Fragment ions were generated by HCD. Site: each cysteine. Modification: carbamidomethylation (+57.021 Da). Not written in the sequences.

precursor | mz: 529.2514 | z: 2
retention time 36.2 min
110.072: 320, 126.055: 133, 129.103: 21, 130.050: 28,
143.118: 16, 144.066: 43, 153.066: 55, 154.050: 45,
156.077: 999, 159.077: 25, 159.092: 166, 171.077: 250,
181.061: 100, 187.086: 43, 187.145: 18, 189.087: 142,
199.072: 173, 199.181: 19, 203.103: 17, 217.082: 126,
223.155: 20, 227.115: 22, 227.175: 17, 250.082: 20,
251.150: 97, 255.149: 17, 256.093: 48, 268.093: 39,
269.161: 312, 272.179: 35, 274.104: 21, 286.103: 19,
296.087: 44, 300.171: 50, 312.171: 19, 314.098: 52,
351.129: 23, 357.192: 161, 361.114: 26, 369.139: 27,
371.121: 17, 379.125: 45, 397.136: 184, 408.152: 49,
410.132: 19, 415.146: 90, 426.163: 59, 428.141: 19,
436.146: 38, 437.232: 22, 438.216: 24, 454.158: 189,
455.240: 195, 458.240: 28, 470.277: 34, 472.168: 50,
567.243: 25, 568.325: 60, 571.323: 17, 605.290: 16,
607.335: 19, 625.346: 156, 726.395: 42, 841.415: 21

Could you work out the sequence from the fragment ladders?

The precursor ion (m/z 529.2514, charge 2+) has a neutral mass of 1056.488 Da.

From a start of water plus a proton (19.018), the y ions read from the C-terminal end:
y1 156.077: +137.059 = H
y2 269.161: +113.084 = L/I
y3 455.240: +186.079 = W
y4 568.325: +113.085 = L/I
y5 625.346: +57.021 = G
y6 726.395: +101.049 = T
y7 841.415: +115.020 = D
MH+ exceeds the last y ion by 216.08, corresponding to possibly D + T, or E + S (order not shown)

That gives <216.08>DTGLWLH; these steps do not settle the rest. Each L may be isoleucine.

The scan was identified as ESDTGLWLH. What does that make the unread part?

ES accounts for the 216.08 gap (calc. 216.075).
The peptide's calculated mass is 1056.488 Da.

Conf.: very strong
Labelled peaks: y1 156.077, y2 269.161, y3 455.240, y4 568.325, y5 625.346, y6 726.395, y7 841.415, b2 217.082, y2-18 251.150, y3-18 437.232, b2-18 199.072, b3-18 314.098, b4-18 415.146, b5-18 472.168, a2 189.087, int(TG) 159.077, int(DTG-18) 256.093, int(DTG) 274.104, int(LW) 300.171, int(GLW) 357.192, int(TGLW) 458.240, int(GLWL) 470.277, immonium H 110.072, immonium W 159.092